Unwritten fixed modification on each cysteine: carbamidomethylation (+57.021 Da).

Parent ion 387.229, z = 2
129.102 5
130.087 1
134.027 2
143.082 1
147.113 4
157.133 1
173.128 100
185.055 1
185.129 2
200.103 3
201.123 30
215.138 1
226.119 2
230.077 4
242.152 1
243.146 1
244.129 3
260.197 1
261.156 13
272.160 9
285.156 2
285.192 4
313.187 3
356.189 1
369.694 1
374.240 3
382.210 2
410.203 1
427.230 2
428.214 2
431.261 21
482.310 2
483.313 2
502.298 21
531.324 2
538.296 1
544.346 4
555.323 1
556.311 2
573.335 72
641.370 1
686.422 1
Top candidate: SLAAGLNK (99%)
Molecular formula: C33H60N10O11
Monoisotopic mass: 772.4443 Da
Matched intensity: 89%
Backbone bonds with an ion: 7 of 7
Measured neutral mass: 772.443 Da
Residues whose order the peaks leave open: none
Peak assignments:
- 129.102: y1-H2O
- 130.087: y1-NH3
- 143.082: internal AA
- 147.113: y1
- 157.133: internal LA-CO
- 173.128: a2
- 185.129: internal LA
- 200.103: internal AAG
- 201.123: b2
- 242.152: internal AGL
- 243.146: y2-H2O
- 244.129: y2-NH3
- 261.156: y2
- 272.160: b3
- 285.156: internal GLN
- 313.187: internal LAAG
- 374.240: y3
- 382.210: b5-H2O
- 431.261: y4
- 502.298: y5
- 556.311: y6-NH3
- 573.335: y6
- 686.422: y7

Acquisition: Conditions of this sample: run type: standard. The experiment used HCD for fragmentation. No biological sample was used; the peptides were synthesised.